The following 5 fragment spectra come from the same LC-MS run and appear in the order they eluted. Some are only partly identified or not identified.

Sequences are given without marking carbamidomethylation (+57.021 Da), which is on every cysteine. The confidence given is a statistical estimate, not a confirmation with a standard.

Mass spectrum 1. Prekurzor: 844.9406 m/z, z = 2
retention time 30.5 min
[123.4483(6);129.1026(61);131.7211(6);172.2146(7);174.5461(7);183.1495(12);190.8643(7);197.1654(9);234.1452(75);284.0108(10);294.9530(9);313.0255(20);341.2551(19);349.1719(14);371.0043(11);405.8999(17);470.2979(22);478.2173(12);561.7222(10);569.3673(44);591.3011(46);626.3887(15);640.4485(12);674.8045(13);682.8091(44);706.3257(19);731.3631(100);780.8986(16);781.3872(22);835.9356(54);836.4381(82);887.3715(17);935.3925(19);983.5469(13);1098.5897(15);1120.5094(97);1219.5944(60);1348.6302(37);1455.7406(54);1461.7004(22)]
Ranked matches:
* KVIEVGKNDDLEDSK [99%]
PTMs: none | Theoretical neutral mass: 1687.8628 Da | Intensity explained: 80% | Protein's organism: Homo sapiens
Matched peaks:
y1-18	129.1026
y2	234.1452
b3	341.2551
y3	349.1719
b4	470.2979
y4	478.2173
b5	569.3673
y5	591.3011
b6	626.3887
y12^2	674.8045
y6	706.3257
y13^2	731.3631
y14^2	780.8986
p-18^2	835.9356
p-17^2	836.4381
y8	935.3925
b9	983.5469
b10	1098.5897
y10	1120.5094
y11	1219.5944
y12	1348.6302
b13	1455.7406
y13	1461.7004

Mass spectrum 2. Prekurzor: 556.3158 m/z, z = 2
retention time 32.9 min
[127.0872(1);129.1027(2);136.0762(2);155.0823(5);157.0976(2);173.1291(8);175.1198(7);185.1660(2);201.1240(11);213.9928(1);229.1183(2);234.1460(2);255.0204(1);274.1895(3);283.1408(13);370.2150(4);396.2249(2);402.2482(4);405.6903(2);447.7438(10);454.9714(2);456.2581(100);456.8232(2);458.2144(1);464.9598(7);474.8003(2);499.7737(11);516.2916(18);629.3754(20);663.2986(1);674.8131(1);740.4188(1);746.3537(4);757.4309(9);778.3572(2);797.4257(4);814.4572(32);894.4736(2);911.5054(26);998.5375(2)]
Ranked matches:
* ISPGQINQVR [99%]
PTMs: none | Theoretical neutral mass: 1110.6146 Da | Intensity explained: 87% | Protein's organism: Homo sapiens
Matched peaks:
int. PG-28	127.0872
int. PG	155.0823
a2	173.1291
y1	175.1198
b2	201.1240
y2	274.1895
int. PGQ	283.1408
int. PGQI	396.2249
y3	402.2482
y8-17^2	447.7438
y8^2	456.2581
y9^2	499.7737
y4	516.2916
y5	629.3754
y6	757.4309
y7-17	797.4257
y7	814.4572
y8-17	894.4736
y8	911.5054
y9	998.5375

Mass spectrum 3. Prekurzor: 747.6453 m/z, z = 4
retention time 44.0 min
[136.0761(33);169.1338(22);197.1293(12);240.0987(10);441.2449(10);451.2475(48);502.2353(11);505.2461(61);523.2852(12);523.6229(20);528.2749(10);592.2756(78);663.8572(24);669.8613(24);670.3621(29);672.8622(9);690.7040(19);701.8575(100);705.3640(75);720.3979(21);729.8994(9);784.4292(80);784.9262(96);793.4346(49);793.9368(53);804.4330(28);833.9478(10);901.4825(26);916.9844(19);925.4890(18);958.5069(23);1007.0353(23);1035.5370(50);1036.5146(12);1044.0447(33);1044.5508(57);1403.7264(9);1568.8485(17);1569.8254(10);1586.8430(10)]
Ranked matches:
* QQQQLLQRPSHLQPPSYGPVLSPM[+15.9949]NK [90%]
PTMs: oxidation on M24 | Theoretical neutral mass: 2986.5447 Da | Intensity explained: 87% | Protein's organism: Homo sapiens
Matched peaks:
imm Y	136.0761
int. PV-28	169.1338
int. PV	197.1293
b2-17	240.0987
y4-64	441.2449
y8^2	451.2475
int. PPSYG	502.2353
y4	505.2461
y5	592.2756
b11-18^2	663.8572
y13-64^2	669.8613
y13-64^2+i	670.3621
b11^2	672.8622
y13^2	701.8575
y6	705.3640
b12-18^2	720.3979
b13-18^2	784.4292
b13-17^2	784.9262
b13^2	793.4346
b13^2+i	793.9368
y7	804.4330
y8	901.4825
b16-17^2	925.4890
y9	958.5069
b18-17^2	1035.5370
b18^2	1044.0447
b18^2+i	1044.5508
b13-17	1568.8485

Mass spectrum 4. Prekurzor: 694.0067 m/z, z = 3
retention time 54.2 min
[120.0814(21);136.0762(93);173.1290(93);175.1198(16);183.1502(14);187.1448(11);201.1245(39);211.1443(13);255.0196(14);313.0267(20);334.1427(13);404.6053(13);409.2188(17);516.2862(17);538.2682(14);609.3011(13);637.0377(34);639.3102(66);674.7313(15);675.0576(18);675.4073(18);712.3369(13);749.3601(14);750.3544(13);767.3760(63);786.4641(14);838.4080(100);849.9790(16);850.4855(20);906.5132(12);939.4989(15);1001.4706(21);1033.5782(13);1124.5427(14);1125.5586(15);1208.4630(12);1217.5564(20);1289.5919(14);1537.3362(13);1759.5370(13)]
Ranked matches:
* TVSYNILADTYAQTEFSR at M+1 [80%]
* TVSYN[+0.9840]ILADTYAQTEFSR [10%]
Deamidation and a 13C precursor both add about 1 Da.
Protein's organism: Homo sapiens
Matched peaks, assuming the first:
imm F	120.0814
imm Y	136.0762
a2	173.1290
y1	175.1198
b2	201.1245
y3	409.2188
y4	538.2682
y5	639.3102
y6-18	749.3601
y6-17	750.3544
y6	767.3760
y7	838.4080
y8	1001.4706
y10	1217.5564

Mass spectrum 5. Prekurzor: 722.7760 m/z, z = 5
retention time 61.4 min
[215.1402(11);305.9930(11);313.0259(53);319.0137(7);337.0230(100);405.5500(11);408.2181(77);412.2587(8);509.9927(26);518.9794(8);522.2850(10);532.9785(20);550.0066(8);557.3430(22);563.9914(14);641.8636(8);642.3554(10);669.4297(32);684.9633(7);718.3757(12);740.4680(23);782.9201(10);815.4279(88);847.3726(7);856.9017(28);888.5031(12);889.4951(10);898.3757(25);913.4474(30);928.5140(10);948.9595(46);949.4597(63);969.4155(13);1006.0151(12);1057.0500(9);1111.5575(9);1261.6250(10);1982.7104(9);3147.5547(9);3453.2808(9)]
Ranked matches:
* KNLVTLATATTDAAQTLALAQDHSMDIPSQDQLK [90%]
PTMs: none | Theoretical neutral mass: 3608.8356 Da | Intensity explained: 49% | Protein's organism: Homo sapiens
Matched peaks:
int. TL	215.1402
y7^2	408.2181
b8-18^2	412.2587
b6	669.4297
y6	718.3757
b7	740.4680
y7	815.4279
y15^2	856.9017
y16^2	913.4474
y8	928.5140
y17^2	948.9595
y17^2+i	949.4597
y11	1261.6250

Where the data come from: Sampled organism(s): Homo sapiens. Protease used: trypsin. The experiment used HCD for fragmentation.